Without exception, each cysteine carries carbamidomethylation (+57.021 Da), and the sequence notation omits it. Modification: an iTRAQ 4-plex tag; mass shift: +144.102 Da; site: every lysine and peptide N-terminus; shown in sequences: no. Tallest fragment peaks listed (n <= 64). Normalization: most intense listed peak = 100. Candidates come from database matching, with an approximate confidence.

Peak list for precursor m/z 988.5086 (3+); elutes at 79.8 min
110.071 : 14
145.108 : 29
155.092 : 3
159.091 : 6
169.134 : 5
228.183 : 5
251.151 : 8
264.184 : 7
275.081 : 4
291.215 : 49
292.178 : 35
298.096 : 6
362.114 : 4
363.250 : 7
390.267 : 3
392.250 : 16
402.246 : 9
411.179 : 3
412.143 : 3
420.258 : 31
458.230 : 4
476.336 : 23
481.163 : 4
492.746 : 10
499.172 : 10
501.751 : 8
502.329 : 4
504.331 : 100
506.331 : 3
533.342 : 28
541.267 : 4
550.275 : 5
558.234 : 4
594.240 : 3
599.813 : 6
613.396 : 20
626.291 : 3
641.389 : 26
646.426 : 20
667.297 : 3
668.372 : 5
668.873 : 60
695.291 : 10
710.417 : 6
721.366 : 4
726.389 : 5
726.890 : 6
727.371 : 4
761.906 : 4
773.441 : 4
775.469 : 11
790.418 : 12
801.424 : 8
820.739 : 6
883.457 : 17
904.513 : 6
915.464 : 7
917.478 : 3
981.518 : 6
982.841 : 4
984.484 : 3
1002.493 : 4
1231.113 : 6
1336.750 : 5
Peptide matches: {"FVIHCNSPVWGADKCEELLEK": "99%"}
Modifications: only the fixed ones
Formula: C124[13C]9H207N32[15N]3O37S2
Monoisotopic mass: 2962.5047 Da
Error: -0.2 ppm
Intensity explained: 88%
Bonds covered: 18 of 20
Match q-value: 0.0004
From protein: Core histone macro-H2A.1 (MACROH2A1, O75367)
Protein's organism: Homo sapiens
Annotation:
110.071 : 14 [imm. H]
145.108 : 29 [whole tag]
155.092 : 3 [unknown]
159.091 : 6 [imm. W]
169.134 : 5 [unknown]
228.183 : 5 [unknown]
251.151 : 8 [int IH]
264.184 : 7 [a1]
275.081 : 4 [int CN]
291.215 : 49 [y1]
292.178 : 35 [b1]
298.096 : 6 [int HC]
362.114 : 4 [int CNS]
363.250 : 7 [a2]
390.267 : 3 [unknown]
392.250 : 16 [unknown]
402.246 : 9 [y2-H2O]
411.179 : 3 [int IHC]
412.143 : 3 [int HCN]
420.258 : 31 [y2]
458.230 : 4 [b6 2+]
476.336 : 23 [a3]
481.163 : 4 [unknown]
492.746 : 10 [b7-H2O 2+]
499.172 : 10 [int HCNS]
501.751 : 8 [b7 2+]
502.329 : 4 [unknown]
504.331 : 100 [b3]
506.331 : 3 [unknown]
533.342 : 28 [y3]
541.267 : 4 [b8-H2O 2+]
550.275 : 5 [b8 2+]
558.234 : 4 [unknown]
594.240 : 3 [unknown]
599.813 : 6 [b9 2+]
613.396 : 20 [a4]
626.291 : 3 [int PVWGAD]
641.389 : 26 [b4]
646.426 : 20 [y4]
667.297 : 3 [unknown]
668.372 : 5 [unknown]
668.873 : 60 [y8 2+]
695.291 : 10 [unknown]
710.417 : 6 [unknown]
721.366 : 4 [b11 2+]
726.389 : 5 [y9 2+]
726.890 : 6 [y9 2+ iso1]
727.371 : 4 [unknown]
761.906 : 4 [y10 2+]
773.441 : 4 [unknown]
775.469 : 11 [y5]
790.418 : 12 [y11 2+]
801.424 : 8 [b5]
820.739 : 6 [y18 3+]
883.457 : 17 [y12 2+]
904.513 : 6 [y6]
915.464 : 7 [b6]
917.478 : 3 [unknown]
981.518 : 6 [y14 2+]
982.841 : 4 [parent-NH3 3+]
984.484 : 3 [b7-H2O]
1002.493 : 4 [b7]
1231.113 : 6 [unknown]
1336.750 : 5 [y8]

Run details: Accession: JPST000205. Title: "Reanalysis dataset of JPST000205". The sample comes from Homo sapiens. Cleavage enzyme: trypsin. The data come from LTQ Orbitrap Velos.